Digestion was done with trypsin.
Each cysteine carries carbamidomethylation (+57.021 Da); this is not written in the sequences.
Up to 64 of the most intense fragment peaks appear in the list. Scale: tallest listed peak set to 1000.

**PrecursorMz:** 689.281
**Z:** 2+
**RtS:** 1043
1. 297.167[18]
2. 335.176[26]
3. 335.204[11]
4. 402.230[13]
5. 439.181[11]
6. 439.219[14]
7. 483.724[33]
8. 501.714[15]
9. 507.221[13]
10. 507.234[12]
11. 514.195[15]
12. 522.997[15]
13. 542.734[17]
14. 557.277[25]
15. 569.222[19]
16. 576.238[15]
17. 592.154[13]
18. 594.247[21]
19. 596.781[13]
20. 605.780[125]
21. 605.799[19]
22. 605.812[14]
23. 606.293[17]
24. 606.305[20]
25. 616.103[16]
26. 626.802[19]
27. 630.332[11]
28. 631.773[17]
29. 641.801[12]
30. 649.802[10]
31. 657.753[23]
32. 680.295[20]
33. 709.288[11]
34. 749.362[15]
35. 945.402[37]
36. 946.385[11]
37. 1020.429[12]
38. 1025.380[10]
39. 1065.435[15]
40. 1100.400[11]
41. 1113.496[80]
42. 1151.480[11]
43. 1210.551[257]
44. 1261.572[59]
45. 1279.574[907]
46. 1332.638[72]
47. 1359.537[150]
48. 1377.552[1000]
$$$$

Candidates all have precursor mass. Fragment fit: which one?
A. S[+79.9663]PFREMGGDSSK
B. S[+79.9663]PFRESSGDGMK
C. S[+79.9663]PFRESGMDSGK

B, sequence S[+79.9663]PFRESSGDGMK.

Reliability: 99%
Marked peaks: 335.176 -> y3 | 483.724 -> y9++ | 501.714 -> b10-H3PO4++ | 507.221 -> y5 | 576.238 -> y6-H2O | 594.247 -> y6 | 596.781 -> y11-H2O++ | 605.780 -> y11++ | 945.402 -> b9-H3PO4 | 1025.380 -> b9-H2O | 1100.400 -> b10 | 1113.496 -> y10 | 1210.551 -> y11 | 1377.552 -> precursor